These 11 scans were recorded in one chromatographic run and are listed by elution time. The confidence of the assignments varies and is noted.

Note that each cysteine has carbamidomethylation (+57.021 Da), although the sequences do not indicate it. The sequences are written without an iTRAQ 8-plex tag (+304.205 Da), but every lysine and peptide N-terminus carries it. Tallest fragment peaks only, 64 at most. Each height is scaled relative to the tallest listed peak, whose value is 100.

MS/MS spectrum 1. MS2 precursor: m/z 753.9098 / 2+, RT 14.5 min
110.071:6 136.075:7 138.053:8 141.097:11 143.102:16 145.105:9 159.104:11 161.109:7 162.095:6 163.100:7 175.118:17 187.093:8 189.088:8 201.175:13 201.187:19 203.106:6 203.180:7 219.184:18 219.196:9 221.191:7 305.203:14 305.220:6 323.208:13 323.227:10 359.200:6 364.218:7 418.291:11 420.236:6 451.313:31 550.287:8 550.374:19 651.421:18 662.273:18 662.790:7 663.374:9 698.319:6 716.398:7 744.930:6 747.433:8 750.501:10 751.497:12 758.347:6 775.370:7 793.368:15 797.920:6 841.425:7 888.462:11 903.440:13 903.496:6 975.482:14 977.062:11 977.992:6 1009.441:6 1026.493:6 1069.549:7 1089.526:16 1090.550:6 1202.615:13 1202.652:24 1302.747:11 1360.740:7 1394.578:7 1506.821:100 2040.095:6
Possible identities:
1. LNSLQEASGGAR (0.90)
Fragment matches: {"y1": 175.118, "b1": 418.291, "y8-17": 758.347, "y8": 775.370, "y9": 888.462, "y10": 975.482, "y11": 1089.526, "precursor": 1506.821}

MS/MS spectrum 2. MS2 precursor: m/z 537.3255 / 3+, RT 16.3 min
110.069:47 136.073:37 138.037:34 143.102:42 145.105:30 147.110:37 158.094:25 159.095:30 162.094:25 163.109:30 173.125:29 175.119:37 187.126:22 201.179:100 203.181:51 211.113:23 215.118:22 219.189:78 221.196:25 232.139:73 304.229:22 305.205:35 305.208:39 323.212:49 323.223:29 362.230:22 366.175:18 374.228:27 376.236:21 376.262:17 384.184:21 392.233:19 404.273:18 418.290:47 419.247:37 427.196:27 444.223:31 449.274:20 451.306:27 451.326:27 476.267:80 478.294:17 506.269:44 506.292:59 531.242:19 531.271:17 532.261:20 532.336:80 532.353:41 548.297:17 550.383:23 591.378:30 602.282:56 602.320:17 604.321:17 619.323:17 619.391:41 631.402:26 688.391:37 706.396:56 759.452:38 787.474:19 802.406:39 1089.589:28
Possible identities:
1. LNVQVSDVK (0.90)
Fragment matches: {"intact tag": 305.208, "b1": 418.290, "y1": 451.326, "b2": 532.336, "y2": 550.383, "b3": 631.402, "b4": 759.452}

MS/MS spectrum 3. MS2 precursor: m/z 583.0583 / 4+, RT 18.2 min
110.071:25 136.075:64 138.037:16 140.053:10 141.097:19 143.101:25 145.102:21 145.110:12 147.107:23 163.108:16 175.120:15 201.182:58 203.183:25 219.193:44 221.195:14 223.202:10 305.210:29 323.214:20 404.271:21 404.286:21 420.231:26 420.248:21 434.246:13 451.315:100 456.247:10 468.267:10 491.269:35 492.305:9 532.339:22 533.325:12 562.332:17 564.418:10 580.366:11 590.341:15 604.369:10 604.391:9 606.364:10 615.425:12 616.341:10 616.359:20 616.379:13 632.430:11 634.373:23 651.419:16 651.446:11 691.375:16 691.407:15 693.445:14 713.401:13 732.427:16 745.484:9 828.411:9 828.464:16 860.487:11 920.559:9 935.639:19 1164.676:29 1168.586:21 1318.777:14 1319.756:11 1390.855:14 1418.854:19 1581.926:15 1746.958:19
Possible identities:
1. DLTIQNTAGPDAHQAVAFR (0.90)
Fragment matches: {"immonium H": 110.071, "y1": 175.120, "b1": 420.248, "b2": 533.325, "b3-18": 616.359, "b3": 634.373, "y6": 691.375, "y7": 828.464, "y11": 1168.586}

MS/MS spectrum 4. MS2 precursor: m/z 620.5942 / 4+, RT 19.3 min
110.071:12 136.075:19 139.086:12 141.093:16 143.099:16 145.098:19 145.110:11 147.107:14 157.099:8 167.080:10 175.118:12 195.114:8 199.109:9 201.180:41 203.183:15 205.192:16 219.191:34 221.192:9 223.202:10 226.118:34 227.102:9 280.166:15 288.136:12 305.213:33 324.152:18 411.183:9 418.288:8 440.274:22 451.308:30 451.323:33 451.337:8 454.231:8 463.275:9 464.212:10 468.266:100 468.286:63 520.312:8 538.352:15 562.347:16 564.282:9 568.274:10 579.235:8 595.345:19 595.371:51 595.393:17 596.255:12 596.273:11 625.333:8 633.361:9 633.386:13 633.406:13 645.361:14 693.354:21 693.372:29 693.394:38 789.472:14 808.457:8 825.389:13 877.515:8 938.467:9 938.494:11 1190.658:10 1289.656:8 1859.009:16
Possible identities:
1. YPQPSLVTPPESANVGSK (0.90)
From protein: GST C-terminal domain-containing protein (Ahy_A09g041808, A0A445BDU3)
Fragment matches: {"immonium Y": 136.075, "intact tag": 305.213, "a1": 440.274, "y1": 451.323, "b1": 468.286, "y2": 538.352, "y3": 595.371, "y10^2": 645.361, "b3": 693.394, "b8": 1190.658}

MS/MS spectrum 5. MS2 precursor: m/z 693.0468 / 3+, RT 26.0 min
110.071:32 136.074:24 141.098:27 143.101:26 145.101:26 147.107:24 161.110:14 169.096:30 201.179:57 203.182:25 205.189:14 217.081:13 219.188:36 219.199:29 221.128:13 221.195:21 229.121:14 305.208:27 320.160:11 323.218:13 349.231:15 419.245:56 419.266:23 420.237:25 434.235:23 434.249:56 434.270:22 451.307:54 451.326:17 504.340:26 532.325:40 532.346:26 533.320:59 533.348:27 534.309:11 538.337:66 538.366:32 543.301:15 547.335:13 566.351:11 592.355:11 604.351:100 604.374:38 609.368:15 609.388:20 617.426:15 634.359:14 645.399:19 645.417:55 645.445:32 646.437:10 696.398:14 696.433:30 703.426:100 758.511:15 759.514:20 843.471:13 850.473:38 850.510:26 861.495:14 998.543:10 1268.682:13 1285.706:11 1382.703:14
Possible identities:
1. EVAVFPAASESFSK (0.90)
Fragment matches: {"intact tag": 305.208, "b1": 434.249, "y1": 451.326, "b2": 533.320, "y2": 538.337, "b3": 604.351, "b4": 703.426, "b5": 850.510}

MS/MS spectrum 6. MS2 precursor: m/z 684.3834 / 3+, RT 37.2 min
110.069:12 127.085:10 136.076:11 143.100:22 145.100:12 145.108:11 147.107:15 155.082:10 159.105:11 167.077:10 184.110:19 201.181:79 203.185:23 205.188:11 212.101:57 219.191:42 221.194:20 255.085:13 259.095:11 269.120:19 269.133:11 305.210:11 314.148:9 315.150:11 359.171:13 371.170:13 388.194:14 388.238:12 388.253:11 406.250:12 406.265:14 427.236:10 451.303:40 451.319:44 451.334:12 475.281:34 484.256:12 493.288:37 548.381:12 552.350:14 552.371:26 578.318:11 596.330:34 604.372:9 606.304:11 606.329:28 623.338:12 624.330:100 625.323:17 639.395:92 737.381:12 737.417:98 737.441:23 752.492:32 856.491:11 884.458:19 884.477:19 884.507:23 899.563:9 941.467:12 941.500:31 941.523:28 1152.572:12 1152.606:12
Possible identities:
1. TSMLFGPNFISTK (0.50)
2. TSMLFGPNFLSTK (0.50)
The I/L forms fit the peaks equally well.
Fragment matches, assuming the first: {"int. GP": 155.082, "int. PN-28": 184.110, "int. PN": 212.101, "int. PNF": 359.171, "b1": 406.265, "y1": 451.319, "b2-18": 475.281, "b2": 493.288, "y2": 552.371, "a3": 596.330, "b3-18": 606.329, "b3": 624.330, "y3": 639.395, "b4": 737.417, "y4": 752.492, "a5": 856.491, "b5": 884.477, "y5": 899.563, "b6": 941.500, "b8": 1152.606}

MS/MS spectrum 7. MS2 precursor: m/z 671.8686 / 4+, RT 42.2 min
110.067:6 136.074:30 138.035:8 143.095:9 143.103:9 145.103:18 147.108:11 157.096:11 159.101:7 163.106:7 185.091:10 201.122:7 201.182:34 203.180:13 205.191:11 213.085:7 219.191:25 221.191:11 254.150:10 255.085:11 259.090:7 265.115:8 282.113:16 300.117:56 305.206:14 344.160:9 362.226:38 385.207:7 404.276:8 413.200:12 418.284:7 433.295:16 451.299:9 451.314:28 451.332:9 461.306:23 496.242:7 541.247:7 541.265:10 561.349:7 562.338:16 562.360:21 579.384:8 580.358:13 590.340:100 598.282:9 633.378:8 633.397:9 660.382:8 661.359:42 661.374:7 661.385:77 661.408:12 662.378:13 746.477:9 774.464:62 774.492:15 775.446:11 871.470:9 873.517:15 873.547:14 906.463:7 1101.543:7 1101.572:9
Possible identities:
1. GVEALVPSDLQGLTEYEQK (0.99)
From protein: malate dehydrogenase (Ahy_A01g000092, A0A445EJG0)
Fragment matches: {"immonium Y": 136.074, "int. PSD": 300.117, "int. PSDL": 413.200, "y1": 451.314, "b2": 461.306, "a3": 562.360, "y2": 579.384, "b3": 590.340, "int. PSDLQG": 598.282, "b4": 661.385, "b5": 774.464, "y4": 871.470, "b6": 873.547, "y13^2": 906.463, "y6": 1101.572}

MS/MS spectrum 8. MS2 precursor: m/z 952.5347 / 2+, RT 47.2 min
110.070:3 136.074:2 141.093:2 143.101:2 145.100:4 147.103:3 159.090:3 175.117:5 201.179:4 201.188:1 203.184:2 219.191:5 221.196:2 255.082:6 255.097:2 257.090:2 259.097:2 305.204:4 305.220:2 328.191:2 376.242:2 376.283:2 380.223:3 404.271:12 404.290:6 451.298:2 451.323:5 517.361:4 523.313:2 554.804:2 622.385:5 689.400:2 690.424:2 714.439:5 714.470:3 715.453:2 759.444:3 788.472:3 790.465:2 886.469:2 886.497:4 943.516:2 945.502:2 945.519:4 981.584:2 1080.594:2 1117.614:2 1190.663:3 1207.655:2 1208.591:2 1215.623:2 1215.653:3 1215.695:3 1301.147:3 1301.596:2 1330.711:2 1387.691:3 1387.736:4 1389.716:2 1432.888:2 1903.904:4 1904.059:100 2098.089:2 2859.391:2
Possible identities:
1. VLGDVTEGDALEILR (0.90)
Fragment matches: {"y1": 175.117, "a1": 376.283, "b1": 404.271, "b2": 517.361, "b4": 689.400, "y6": 714.439, "b5": 788.472, "y8": 886.497, "precursor-18^2": 943.516, "y11": 1215.653, "y12": 1330.711, "y13": 1387.691}

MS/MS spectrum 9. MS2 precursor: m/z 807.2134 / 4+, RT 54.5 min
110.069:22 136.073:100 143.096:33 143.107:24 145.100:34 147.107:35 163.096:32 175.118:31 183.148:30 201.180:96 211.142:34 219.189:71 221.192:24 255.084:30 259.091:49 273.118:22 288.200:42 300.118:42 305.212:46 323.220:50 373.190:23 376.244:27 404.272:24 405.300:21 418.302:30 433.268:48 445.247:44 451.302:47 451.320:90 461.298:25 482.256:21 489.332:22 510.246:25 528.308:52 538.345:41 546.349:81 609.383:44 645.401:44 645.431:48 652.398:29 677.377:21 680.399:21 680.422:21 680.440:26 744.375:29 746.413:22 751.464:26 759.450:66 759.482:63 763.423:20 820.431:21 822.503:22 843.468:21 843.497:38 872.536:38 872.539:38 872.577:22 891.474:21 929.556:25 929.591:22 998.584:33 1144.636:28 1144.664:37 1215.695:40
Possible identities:
1. GAIVNIGSGAAIVIPSDPLYAVYAASK (0.99)
Fragment matches: {"immonium Y": 136.073, "int. GSGA": 273.118, "int. PSD": 300.118, "intact tag": 305.212, "b2": 433.268, "y1": 451.320, "y2": 538.345, "b3": 546.349, "y3": 609.383, "b4": 645.431, "y4": 680.422, "b5": 759.482, "y13^2": 843.468, "y5": 843.497, "b6": 872.539, "y14-17^2": 891.474, "b7": 929.556, "b8-18": 998.584, "b10": 1144.664, "b11": 1215.695}

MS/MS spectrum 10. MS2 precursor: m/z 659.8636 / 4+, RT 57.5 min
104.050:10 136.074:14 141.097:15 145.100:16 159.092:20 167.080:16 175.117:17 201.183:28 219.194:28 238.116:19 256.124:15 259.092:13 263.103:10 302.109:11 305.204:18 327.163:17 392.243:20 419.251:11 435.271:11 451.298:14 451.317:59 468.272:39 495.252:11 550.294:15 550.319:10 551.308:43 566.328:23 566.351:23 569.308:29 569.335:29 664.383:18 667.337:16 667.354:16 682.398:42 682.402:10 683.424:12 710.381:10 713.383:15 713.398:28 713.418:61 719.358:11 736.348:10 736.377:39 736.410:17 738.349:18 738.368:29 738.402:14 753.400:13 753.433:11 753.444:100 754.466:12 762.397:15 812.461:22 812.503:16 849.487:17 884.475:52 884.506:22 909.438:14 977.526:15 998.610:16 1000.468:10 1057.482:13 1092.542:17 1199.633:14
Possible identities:
1. YTIAMLSDPSAALSVVFDK (0.90)
From protein: Glyoxylate/succinic semialdehyde reductase (Ahy_A02g009788, A0A445EID0)
Fragment matches: {"immonium Y": 136.074, "int. PSAA": 327.163, "y1": 451.317, "b1": 468.272, "b2-18": 551.308, "y2": 566.351, "b3": 682.402, "y3": 713.418, "b4": 753.444, "b5": 884.475, "b8": 1199.633}

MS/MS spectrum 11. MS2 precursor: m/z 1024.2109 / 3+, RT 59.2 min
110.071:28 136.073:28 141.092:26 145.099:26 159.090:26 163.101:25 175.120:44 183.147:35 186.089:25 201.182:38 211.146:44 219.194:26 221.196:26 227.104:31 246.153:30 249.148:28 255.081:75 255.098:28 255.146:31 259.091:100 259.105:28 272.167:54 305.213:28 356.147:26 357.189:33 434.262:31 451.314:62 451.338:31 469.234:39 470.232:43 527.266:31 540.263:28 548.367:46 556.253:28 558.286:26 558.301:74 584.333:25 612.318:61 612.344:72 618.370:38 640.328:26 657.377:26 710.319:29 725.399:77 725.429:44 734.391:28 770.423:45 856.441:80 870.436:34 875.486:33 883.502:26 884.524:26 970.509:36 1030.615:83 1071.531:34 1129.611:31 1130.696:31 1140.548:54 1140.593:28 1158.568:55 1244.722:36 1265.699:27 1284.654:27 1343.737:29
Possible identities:
1. SGYIMNTSIAGLENADVFLLVGTQPR (0.90)
Fragment matches: {"immonium Y": 136.073, "y1": 175.120, "y2-17": 255.146, "y2": 272.167, "intact tag": 305.213, "y5": 558.301, "a3": 584.333, "b3": 612.318, "y6": 657.377, "b4": 725.399, "b5": 856.441, "b6": 970.509, "y9": 1030.615, "b7": 1071.531, "b8-18": 1140.548, "b8": 1158.568, "y11": 1244.722}

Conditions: Sample source (organism): Arachis hypogaea. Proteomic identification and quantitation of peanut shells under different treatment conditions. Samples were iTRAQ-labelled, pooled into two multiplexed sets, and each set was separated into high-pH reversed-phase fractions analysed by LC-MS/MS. Sample conditions: run type: fraction series; material: shell; extract: high-pH reversed-phase peptide fraction; itraq channels: mixed treatment conditions. Proteins were digested with trypsin. MS/MS acquired on TripleTOF 5600.